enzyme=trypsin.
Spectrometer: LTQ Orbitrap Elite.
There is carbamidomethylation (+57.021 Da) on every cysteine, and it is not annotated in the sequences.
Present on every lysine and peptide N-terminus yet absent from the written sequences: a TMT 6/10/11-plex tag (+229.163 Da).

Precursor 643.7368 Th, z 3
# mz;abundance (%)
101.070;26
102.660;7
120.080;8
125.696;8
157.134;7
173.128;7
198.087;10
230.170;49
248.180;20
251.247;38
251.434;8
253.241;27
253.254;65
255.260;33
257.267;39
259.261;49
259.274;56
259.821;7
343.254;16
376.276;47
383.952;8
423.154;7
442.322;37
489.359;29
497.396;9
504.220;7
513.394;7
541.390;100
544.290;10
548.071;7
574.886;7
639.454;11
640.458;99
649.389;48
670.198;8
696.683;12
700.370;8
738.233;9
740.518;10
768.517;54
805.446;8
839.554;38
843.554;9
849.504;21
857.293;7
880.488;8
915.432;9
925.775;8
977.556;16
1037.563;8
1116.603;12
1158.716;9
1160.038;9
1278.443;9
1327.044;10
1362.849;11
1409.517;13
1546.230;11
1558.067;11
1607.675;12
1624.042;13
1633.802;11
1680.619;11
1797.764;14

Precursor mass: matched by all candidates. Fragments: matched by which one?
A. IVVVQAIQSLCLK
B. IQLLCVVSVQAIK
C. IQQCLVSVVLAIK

Select A (IVVVQAIQSLCLK). Matched b and y fragment ions: 11 for A, 3 for B and 3 for C.

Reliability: firm
Ions assigned: {"101.07": "imm Q", "230.17": "cleaved tag", "343.25": "b1", "376.28": "y1", "442.32": "b2", "489.36": "y2", "513.39": "a3", "541.39": "b3", "640.46": "b4", "649.39": "y3", "740.52": "a5", "768.52": "b5", "839.55": "b6", "849.50": "y5", "977.56": "y6"}